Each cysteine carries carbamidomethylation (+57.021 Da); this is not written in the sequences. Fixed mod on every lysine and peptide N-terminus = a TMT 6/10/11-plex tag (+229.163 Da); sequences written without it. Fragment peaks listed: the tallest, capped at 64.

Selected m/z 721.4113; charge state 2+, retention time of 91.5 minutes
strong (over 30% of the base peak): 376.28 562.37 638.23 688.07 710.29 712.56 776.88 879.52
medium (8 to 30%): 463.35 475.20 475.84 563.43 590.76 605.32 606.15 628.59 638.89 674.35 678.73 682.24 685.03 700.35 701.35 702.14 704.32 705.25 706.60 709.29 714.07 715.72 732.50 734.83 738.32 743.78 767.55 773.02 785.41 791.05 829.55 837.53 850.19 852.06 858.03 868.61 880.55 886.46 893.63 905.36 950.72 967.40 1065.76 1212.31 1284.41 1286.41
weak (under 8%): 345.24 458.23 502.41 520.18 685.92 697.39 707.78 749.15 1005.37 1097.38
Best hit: DSMFGISVK
ID confidence: 0.99
Next best: none
Mods: only the fixed ones; Monoisotopic mass: 1440.8052 Da; Precursor mass error: +2.0 ppm; Backbone bonds with an ion: 7 of 8; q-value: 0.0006; Protein match: Integrin alpha-6 (Itga6, Q61739); Taxon: Mus musculus; Measured neutral mass: 1440.808 Da; Order not fixed by the main ion series: S2-M3
Ion assignments:
- 376.28: y1
- 475.20: y2
- 562.37: y3
- 732.50: y5
- 879.52: y6
- 1097.38: y8
- 345.24: b1
- 710.29: b4
- 767.55: b5
- 967.40: b7
- 458.23: y2-NH3
- 749.15: b5-H2O
- 712.56: precursor-H2O 2+

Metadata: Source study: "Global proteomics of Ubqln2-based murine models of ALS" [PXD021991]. The study covers Homo sapiens and Mus musculus. The sample: material: hippocampus; tmt channels: Ubqln2 knockout and wild type littermates mixed; method: TMT10-plex SPS-MS3, Orbitrap Fusion; fraction: 2. Digestion of the proteins employed trypsin. Peptide fragmentation: CID. Low-resolution MS/MS; allow 0.5 m/z on fragment masses.